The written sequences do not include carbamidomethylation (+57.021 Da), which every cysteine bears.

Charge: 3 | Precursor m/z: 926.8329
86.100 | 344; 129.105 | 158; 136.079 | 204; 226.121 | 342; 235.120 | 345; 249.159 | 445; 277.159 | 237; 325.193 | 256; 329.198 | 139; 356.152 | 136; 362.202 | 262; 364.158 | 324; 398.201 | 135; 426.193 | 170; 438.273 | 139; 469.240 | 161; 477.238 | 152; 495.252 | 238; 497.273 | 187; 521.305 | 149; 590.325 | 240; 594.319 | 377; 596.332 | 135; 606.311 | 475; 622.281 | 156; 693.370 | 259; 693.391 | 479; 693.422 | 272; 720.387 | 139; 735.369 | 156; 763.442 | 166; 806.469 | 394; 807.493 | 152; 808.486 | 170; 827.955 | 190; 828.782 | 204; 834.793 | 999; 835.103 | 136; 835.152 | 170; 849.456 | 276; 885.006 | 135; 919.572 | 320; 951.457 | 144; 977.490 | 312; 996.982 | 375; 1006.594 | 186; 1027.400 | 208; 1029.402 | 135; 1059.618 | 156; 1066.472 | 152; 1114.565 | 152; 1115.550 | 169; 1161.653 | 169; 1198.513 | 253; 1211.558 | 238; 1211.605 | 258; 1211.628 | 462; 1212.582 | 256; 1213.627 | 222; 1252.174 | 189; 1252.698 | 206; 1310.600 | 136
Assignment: YLPPATQVVLISATLPHEILEMTNK
Estimated confidence: 0.90
Formula: C127H208N30O37S
Precursor error: -9.7 ppm
Intensity explained: 23%
Bonds covered: 7 of 24
From protein: Eukaryotic initiation factor 4A-III (EIF4A3, P38919)
Position in protein: 207-231
Species: Homo sapiens
Order not shown by the fragments: Y1-L2, P3-L15, E18-I19, E21-M22, T23-K25
Peak identities:
86.100 | 344 <unknown>; 129.105 | 158 <unknown>; 136.079 | 204 <unknown>; 226.121 | 342 <unknown>; 235.120 | 345 <unknown>; 249.159 | 445 <a2>; 277.159 | 237 <b2>; 325.193 | 256 <unknown>; 329.198 | 139 <unknown>; 356.152 | 136 <unknown>; 362.202 | 262 <y3>; 364.158 | 324 <unknown>; 398.201 | 135 <unknown>; 426.193 | 170 <unknown>; 438.273 | 139 <unknown>; 469.240 | 161 <unknown>; 477.238 | 152 <unknown>; 495.252 | 238 <unknown>; 497.273 | 187 <unknown>; 521.305 | 149 <unknown>; 590.325 | 240 <unknown>; 594.319 | 377 <unknown>; 596.332 | 135 <unknown>; 606.311 | 475 <y10^2>; 622.281 | 156 <y5>; 693.370 | 259 <unknown>; 693.391 | 479 <unknown>; 693.422 | 272 <unknown>; 720.387 | 139 <unknown>; 735.369 | 156 <y6>; 763.442 | 166 <unknown>; 806.469 | 394 <unknown>; 807.493 | 152 <unknown>; 808.486 | 170 <unknown>; 827.955 | 190 <unknown>; 828.782 | 204 <unknown>; 834.793 | 999 <y23^3>; 835.103 | 136 <unknown>; 835.152 | 170 <unknown>; 849.456 | 276 <unknown>; 885.006 | 135 <unknown>; 919.572 | 320 <unknown>; 951.457 | 144 <unknown>; 977.490 | 312 <y8>; 996.982 | 375 <unknown>; 1006.594 | 186 <unknown>; 1027.400 | 208 <unknown>; 1029.402 | 135 <unknown>; 1059.618 | 156 <unknown>; 1066.472 | 152 <unknown>; 1114.565 | 152 <y9>; 1115.550 | 169 <unknown>; 1161.653 | 169 <unknown>; 1198.513 | 253 <unknown>; 1211.558 | 238 <unknown>; 1211.605 | 258 <y10>; 1211.628 | 462 <unknown>; 1212.582 | 256 <unknown>; 1213.627 | 222 <unknown>; 1252.174 | 189 <unknown>; 1252.698 | 206 <unknown>; 1310.600 | 136 <unknown>

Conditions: The sample under study is from Homo sapiens. Conditions of this sample: strain: 201B7 induced pluripotent stem cell line (passage 32); material: cell lysate tryptic digest. Cleaved with trypsin. What were the spectra measured on? TripleTOF 5600.